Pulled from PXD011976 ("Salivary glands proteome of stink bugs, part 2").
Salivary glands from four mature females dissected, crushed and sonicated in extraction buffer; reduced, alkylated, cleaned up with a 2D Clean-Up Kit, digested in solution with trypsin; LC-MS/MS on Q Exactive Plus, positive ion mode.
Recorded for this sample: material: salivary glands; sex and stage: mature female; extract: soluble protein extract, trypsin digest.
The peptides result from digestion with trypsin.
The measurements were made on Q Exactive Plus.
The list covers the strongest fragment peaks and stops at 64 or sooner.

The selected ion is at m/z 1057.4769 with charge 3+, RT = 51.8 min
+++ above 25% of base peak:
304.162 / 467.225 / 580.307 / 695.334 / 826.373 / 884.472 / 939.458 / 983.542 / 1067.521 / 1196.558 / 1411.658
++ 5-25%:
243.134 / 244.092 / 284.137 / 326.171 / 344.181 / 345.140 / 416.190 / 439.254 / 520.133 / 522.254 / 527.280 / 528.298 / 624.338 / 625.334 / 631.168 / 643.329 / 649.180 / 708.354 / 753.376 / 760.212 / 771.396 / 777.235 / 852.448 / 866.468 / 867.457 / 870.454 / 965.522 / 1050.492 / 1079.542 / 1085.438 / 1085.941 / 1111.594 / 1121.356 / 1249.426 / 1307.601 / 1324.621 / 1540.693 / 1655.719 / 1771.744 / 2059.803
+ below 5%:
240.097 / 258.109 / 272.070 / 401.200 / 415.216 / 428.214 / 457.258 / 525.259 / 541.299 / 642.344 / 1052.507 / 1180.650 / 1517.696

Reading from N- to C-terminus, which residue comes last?
R, arginine.

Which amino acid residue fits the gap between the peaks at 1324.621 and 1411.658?
Difference 87.037, in line with serine (S) (residue mass 87.032).

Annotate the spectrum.
304.162 -> y2; 467.225 -> y3; 580.307 -> y4; 695.334 -> y5; 826.373 -> y6; 939.458 -> y7; 1067.521 -> y8; 1196.558 -> y9; 1324.621 -> y10; 1411.658 -> y11; 1540.693 -> y12; 1655.719 -> y13; 2059.803 -> y16; 243.134 -> b2; 344.181 -> b3; 528.298 -> b5; 643.329 -> b6; 884.472 -> b8; 983.542 -> b9; 1111.594 -> b10; 1050.492 -> y8-NH3; 525.259 -> y8-H2O++; 1307.601 -> y10-NH3; 1085.438 -> y17-H2O++; 326.171 -> b3-H2O; 439.254 -> b4-H2O; 753.376 -> b7-H2O; 866.468 -> b8-H2O; 965.522 -> b9-H2O; 240.097 -> internal-QE-H2O; 244.092 -> internal-DQ; 258.109 -> internal-QE; 345.140 -> internal-ESQ; 401.200 -> internal-TLAD; 415.216 -> internal-ETLA; 428.214 -> internal-LADQ; 520.133 -> internal-C[+57.0215]EDD; 1085.941 -> y17-H2O++ M+1

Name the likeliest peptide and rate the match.
LETLADQLVQC[+57.0215]EDDESQEQLMDIYER 0.99

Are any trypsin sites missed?
None present.